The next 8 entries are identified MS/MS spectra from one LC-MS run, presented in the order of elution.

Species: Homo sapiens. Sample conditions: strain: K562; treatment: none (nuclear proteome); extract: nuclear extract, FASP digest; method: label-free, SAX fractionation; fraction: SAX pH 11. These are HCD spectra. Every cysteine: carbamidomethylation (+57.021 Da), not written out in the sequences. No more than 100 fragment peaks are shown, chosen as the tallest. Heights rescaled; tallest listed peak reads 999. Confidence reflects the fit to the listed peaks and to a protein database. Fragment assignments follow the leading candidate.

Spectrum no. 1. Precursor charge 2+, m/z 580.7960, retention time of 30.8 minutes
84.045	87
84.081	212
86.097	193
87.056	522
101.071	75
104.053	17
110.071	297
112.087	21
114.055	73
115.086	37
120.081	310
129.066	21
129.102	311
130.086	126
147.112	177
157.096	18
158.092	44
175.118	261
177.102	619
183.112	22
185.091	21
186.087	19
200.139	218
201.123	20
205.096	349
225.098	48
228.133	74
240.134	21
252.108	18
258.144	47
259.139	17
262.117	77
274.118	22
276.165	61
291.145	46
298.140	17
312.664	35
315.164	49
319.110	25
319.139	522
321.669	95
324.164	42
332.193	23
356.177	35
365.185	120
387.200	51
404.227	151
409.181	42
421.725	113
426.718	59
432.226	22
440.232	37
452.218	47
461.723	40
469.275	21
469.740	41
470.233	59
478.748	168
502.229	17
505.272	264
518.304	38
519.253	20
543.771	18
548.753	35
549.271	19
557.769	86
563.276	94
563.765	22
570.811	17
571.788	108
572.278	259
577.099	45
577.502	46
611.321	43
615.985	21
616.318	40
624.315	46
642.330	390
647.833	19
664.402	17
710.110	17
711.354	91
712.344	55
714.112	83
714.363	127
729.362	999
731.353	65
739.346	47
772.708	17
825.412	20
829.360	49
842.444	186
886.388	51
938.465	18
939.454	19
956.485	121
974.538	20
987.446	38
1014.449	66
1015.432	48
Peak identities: 175.12 is y1 +R, 276.17 is y2 +T, 404.23 is y3 +Q, 505.27 is y4 +T, 642.33 is y5 +H, 321.67 is y5 2+, 729.36 is y6 +S, 365.19 is y6 2+, 842.44 is y7 +I, 421.73 is y7 2+, 956.49 is y8 +N, 478.75 is y8 2+, 205.10 is b2 +GF, 319.14 is b3 +N, 432.23 is b4 +I, 519.25 is b5 +S, 158.09 is y1-NH3, 259.14 is y2-NH3, 387.20 is y3-NH3, 624.32 is y5-H2O, 312.66 is y5-H2O 2+, 711.35 is y6-H2O, 356.18 is y6-H2O 2+, 825.41 is y7-NH3, 939.45 is y8-NH3, 469.74 is y8-H2O 2+, 470.23 is y8-NH3 2+, 543.77 is y9-NH3 2+, 502.23 is b5-NH3, 739.35 is b7-H2O, 177.10 is a2, 291.15 is a3, 571.79 is precursor-H2O 2+, 572.28 is precursor-NH3 2+, 183.11 is IS-H2O internal, 200.14 is NI-CO internal, 201.12 is IS internal, 225.10 is SH internal, 228.13 is NI internal, 262.12 is FN internal, 315.16 is NIS internal, 84.05 is imm(Q-NH3), 86.10 is imm(L/I), 87.06 is imm(N), 101.07 is imm(Q), 110.07 is imm(H), 112.09 is imm(R-NH3), 120.08 is imm(F)
Possible identities: {"GFNISHTQTR": "very high, 99%"}

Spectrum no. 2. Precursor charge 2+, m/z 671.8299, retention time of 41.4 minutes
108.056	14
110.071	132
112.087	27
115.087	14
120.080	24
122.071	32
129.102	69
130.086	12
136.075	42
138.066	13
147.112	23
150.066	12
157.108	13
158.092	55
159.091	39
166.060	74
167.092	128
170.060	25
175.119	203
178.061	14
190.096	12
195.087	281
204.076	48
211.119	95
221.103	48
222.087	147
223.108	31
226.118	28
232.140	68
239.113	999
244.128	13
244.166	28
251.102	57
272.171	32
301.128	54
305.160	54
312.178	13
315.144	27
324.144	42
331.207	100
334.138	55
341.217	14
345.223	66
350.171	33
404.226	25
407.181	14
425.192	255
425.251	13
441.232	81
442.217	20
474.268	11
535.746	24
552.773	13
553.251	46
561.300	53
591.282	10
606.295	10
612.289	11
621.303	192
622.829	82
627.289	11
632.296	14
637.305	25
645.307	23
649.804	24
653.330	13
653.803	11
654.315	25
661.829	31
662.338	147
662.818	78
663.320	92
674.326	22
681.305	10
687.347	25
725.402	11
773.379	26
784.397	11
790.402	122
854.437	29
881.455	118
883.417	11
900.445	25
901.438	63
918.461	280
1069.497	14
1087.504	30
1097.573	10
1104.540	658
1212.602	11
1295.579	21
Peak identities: 175.12 is y1 +R, 232.14 is y2 +G, 345.22 is y3 +L, 474.27 is y4 +E, 561.30 is y5 +S, 662.34 is y6 +T, 790.40 is y7 +Q, 918.46 is y8 +Q, 1104.54 is y9 +W, 552.77 is y9 2+, 621.30 is y10 2+ +H, 239.11 is b2 +TH, 425.19 is b3 +W, 553.25 is b4 +Q, 681.31 is b5 +Q, 157.11 is y1-H2O, 158.09 is y1-NH3, 773.38 is y7-NH3, 900.45 is y8-H2O, 901.44 is y8-NH3, 1087.50 is y9-NH3, 221.10 is b2-H2O, 407.18 is b3-H2O, 211.12 is a2, 662.82 is precursor-H2O 2+, 315.14 is WQ internal, 324.14 is HW internal, 110.07 is imm(H), 112.09 is imm(R-NH3), 159.09 is imm(W), 663.32 is precursor-H2O 2+ M+1
Possible identities: {"THWQQTSELGR": "very high, 99%"}

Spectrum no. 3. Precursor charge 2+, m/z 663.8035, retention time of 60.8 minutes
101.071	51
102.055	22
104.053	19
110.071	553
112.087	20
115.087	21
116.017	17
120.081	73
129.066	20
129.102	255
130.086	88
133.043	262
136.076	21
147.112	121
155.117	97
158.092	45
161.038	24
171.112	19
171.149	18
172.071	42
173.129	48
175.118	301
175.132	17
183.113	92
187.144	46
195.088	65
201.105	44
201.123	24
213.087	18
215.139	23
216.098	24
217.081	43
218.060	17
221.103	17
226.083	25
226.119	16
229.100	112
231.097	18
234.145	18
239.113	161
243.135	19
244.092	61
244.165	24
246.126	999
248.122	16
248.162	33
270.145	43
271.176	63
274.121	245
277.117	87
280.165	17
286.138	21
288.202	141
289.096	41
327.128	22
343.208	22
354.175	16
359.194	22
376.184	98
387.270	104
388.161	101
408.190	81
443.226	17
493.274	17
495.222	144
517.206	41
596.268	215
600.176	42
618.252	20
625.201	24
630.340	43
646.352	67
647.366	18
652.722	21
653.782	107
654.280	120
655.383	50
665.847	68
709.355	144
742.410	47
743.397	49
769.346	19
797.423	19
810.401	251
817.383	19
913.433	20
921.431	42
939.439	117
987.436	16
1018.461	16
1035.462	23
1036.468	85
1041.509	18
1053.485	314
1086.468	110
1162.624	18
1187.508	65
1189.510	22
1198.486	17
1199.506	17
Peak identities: 147.11 is y1 +K, 248.16 is y2 +T, 408.19 is y3 +C, 495.22 is y4 +S, 596.27 is y5 +T, 709.36 is y6 +L, 810.40 is y7 +T, 939.44 is y8 +E, 1053.49 is y9 +N, 274.12 is b2 +CL, 388.16 is b3 +N, 517.21 is b4 +E, 618.25 is b5 +T, 129.10 is y1-H2O, 130.09 is y1-NH3, 921.43 is y8-H2O, 1036.47 is y9-NH3, 133.04 is a1, 246.13 is a2, 187.14 is TL-CO internal, 213.09 is ET-H2O internal, 215.14 is TL internal, 216.10 is NE-CO internal, 226.08 is NE-H2O internal, 231.10 is ET internal, 244.09 is NE internal, 102.06 is imm(E)
Possible identities: {"CLNETLTSCTK": "very high, 99%"}

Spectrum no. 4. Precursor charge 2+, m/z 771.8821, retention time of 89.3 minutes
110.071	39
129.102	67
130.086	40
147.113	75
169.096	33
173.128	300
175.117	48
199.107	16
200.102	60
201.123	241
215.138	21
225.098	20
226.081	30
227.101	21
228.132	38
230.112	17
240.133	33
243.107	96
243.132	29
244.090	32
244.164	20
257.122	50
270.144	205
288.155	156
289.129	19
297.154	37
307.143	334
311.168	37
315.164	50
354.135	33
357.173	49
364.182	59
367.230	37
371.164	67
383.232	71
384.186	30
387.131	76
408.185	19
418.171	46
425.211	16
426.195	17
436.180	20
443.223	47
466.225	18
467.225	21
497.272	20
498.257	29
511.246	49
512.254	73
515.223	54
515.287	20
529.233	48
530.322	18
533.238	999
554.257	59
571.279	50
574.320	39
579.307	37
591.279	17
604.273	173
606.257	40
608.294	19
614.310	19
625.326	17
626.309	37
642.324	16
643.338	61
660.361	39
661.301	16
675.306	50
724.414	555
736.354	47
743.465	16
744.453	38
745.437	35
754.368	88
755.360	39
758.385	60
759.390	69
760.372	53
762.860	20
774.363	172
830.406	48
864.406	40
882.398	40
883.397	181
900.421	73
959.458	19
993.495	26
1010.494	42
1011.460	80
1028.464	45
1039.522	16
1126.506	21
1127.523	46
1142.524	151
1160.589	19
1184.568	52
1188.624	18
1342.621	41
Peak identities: 147.11 is y1 +K, 307.14 is y2 +C, 436.18 is y3 +E, 533.24 is y4 +P, 604.27 is y5 +A, 675.31 is y6 +A, 900.42 is y8 +QP, 1142.52 is y10 +NQ, 201.12 is b2 +SL, 288.16 is b3 +S, 515.29 is b5 +LN, 643.34 is b6 +Q, 129.10 is y1-H2O, 130.09 is y1-NH3, 289.13 is y2-H2O, 418.17 is y3-H2O, 515.22 is y4-H2O, 883.40 is y8-NH3, 1011.46 is y9-NH3, 270.14 is b3-H2O, 383.23 is b4-H2O, 497.27 is b5-H2O, 498.26 is b5-NH3, 625.33 is b6-H2O, 626.31 is b6-NH3, 754.37 is b7-NH3, 993.50 is b10-NH3, 173.13 is a2, 169.10 is PA internal, 199.11 is PE-CO internal, 227.10 is PE internal, 228.13 is LN internal, 240.13 is PAA internal, 243.11 is NQ internal, 257.12 is QQ internal, 297.15 is QPA internal, 315.16 is SLN internal, 371.16 is NQQ internal, 387.13 is PEC internal, 425.21 is QQPA internal, 443.22 is SLNQ internal, 466.23 is PAAPE internal
Possible identities: {"SLSLNQQPAAPECK": "very high, 99%"}

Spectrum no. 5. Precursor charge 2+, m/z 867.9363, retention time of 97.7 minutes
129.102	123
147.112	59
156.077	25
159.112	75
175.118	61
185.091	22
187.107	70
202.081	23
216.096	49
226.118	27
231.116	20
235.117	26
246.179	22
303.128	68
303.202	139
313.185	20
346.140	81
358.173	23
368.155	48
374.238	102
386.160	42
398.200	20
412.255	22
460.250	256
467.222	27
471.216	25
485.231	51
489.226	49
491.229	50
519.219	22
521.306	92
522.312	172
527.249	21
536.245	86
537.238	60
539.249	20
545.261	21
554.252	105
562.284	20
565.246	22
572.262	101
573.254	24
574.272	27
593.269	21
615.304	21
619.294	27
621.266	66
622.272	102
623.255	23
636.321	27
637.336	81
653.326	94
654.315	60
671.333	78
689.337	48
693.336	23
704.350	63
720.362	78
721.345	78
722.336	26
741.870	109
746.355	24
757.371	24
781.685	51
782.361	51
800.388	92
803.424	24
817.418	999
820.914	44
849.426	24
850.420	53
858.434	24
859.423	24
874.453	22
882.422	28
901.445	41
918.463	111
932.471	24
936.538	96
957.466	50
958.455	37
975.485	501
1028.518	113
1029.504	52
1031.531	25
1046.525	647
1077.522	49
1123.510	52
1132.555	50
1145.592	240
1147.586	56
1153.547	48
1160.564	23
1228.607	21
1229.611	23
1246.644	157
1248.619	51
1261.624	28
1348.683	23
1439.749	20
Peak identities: 175.12 is y1 +R, 460.25 is y4 +PTS, 720.36 is y6 +PY, 975.49 is y9 +GTP, 1046.53 is y10 +A, 1145.59 is y11 +V, 1246.64 is y12 +T, 187.11 is b2 +SV, 489.23 is b5 +SNT, 689.34 is b7 +TV, 817.42 is b9 +AG, 918.46 is b10 +T, 901.45 is y8-NH3, 957.47 is y9-H2O, 958.46 is y9-NH3, 1028.52 is y10-H2O, 1029.50 is y10-NH3, 1229.61 is y12-NH3, 615.30 is y12-NH3 2+, 471.22 is b5-H2O, 572.26 is b6-H2O, 573.25 is b6-NH3, 671.33 is b7-H2O, 800.39 is b9-NH3, 159.11 is a2, 859.42 is precursor-NH3 2+, 202.08 is SN internal, 216.10 is NT internal, 303.13 is SNT internal, 358.17 is PPY internal
Possible identities: {"SVSNTTVAGTPPYPTSR": "very high, 99%"}

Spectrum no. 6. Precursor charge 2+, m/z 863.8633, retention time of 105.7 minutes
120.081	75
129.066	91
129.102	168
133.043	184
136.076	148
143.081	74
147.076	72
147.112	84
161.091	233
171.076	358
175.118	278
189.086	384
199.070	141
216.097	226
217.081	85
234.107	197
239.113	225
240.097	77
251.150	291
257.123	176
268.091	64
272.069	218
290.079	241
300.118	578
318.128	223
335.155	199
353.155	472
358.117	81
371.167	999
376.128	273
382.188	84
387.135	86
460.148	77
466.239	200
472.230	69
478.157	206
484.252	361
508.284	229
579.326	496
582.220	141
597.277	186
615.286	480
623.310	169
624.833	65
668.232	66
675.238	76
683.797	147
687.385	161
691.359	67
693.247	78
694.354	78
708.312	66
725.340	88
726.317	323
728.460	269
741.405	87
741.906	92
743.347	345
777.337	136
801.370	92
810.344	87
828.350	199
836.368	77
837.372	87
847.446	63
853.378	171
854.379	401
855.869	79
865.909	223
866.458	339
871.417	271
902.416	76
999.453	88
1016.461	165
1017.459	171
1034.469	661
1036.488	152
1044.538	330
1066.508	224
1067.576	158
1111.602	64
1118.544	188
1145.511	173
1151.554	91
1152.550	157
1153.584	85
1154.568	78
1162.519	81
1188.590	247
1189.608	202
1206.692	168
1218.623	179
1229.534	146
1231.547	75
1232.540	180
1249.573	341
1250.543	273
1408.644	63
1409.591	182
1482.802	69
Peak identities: 234.11 is y2 +TN, 371.17 is y3 +H, 484.25 is y4 +L, 615.29 is y5 +M, 743.35 is y6 +Q, 871.42 is y7 +Q, 1034.47 is y8 +Y, 1162.52 is y9 +Q, 1249.57 is y10 +S, 1409.59 is y11 +C, 189.09 is b2 +TS, 318.13 is b3 +E, 478.16 is b4 +C, 693.25 is b6 +SQ, 216.10 is y2-H2O, 217.08 is y2-NH3, 353.16 is y3-H2O, 466.24 is y4-H2O, 597.28 is y5-H2O, 725.34 is y6-H2O, 726.32 is y6-NH3, 854.38 is y7-NH3, 1016.46 is y8-H2O, 1145.51 is y9-NH3, 1231.55 is y10-H2O, 1232.54 is y10-NH3, 171.08 is b2-H2O, 300.12 is b3-H2O, 460.15 is b4-H2O, 675.24 is b6-H2O, 161.09 is a2, 239.11 is HT internal, 251.15 is LH internal, 257.12 is QQ internal, 272.07 is EC-H2O internal, 290.08 is EC internal, 358.12 is CSQ-H2O internal, 376.13 is CSQ internal, 382.19 is MLH internal, 133.04 is imm(C(cam)), 136.08 is imm(Y), 1017.46 is y8-H2O M+1
Possible identities: {"TSECSQYQQMLHTN": "very high, 99%"}

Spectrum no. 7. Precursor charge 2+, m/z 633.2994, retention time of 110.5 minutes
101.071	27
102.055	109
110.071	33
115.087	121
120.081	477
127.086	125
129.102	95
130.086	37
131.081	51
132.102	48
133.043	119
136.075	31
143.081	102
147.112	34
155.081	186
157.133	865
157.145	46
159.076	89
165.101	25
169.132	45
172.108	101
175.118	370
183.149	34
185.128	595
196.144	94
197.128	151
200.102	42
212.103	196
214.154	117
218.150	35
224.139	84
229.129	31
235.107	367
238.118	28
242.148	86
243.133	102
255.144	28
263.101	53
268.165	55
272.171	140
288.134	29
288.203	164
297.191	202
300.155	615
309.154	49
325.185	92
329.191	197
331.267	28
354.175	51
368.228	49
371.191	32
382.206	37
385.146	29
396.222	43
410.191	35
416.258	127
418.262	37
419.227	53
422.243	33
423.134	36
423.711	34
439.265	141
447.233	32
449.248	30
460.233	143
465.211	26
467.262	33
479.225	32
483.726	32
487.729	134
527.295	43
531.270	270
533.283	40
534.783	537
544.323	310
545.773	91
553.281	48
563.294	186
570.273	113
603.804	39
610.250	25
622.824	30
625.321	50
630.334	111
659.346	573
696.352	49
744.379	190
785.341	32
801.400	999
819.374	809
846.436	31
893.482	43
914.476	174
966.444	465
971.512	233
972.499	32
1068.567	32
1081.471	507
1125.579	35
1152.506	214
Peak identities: 175.12 is y1 +R, 288.20 is y2 +L, 416.26 is y3 +Q, 544.32 is y4 +Q, 659.35 is y5 +D, 819.37 is y6 +C, 410.19 is y6 2+, 966.44 is y7 +F, 483.73 is y7 2+, 1081.47 is y8 +D, 1152.51 is y9 +A, 185.13 is b2 +LA, 300.16 is b3 +D, 527.30 is y4-NH3, 157.13 is a2, 214.15 is QL-CO internal, 235.11 is DF-CO internal, 242.15 is QL internal, 263.10 is DF internal, 423.13 is DFC internal, 101.07 is imm(Q), 120.08 is imm(F), 133.04 is imm(C(cam))
Possible identities: {"LADFCDQQLR": "very high, 99%"}

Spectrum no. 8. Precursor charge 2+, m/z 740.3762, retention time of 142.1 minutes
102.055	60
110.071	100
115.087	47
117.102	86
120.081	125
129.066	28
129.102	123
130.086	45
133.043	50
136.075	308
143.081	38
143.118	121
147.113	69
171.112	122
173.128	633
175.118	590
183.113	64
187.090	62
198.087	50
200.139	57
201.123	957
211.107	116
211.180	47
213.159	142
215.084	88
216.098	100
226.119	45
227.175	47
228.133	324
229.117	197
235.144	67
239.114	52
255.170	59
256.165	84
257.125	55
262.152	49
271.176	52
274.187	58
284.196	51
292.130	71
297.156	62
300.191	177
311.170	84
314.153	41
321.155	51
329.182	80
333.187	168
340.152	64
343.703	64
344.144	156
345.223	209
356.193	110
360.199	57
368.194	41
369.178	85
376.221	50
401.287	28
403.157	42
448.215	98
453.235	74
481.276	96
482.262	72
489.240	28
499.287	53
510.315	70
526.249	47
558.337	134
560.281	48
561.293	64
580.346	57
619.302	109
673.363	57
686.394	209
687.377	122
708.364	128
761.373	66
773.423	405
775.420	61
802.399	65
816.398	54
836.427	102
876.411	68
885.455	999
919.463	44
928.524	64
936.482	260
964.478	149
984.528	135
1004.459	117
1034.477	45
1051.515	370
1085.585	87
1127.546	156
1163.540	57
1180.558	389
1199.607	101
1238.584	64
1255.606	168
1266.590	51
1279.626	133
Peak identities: 175.12 is y1 +R, 274.19 is y2 +V, 345.22 is y3 +A, 558.34 is y5 +NV, 686.39 is y6 +Q, 343.70 is y6 2+, 773.42 is y7 +S, 936.48 is y8 +Y, 1051.52 is y9 +D, 1180.56 is y10 +E, 1279.63 is y11 +V, 201.12 is b2 +SL, 300.19 is b3 +V, 919.46 is y8-NH3, 1034.48 is y9-NH3, 1163.54 is y10-NH3, 183.11 is b2-H2O, 526.25 is b5-H2O, 173.13 is a2, 143.12 is VA-CO internal, 171.11 is VA internal, 198.09 is SQ-H2O internal, 211.11 is VE-H2O internal, 213.16 is LV internal, 216.10 is SQ internal, 229.12 is VE internal, 344.14 is VED internal, 102.06 is imm(E), 136.08 is imm(Y)
Possible identities: {"SLVEDYSQNVAVR": "very high, 99%"}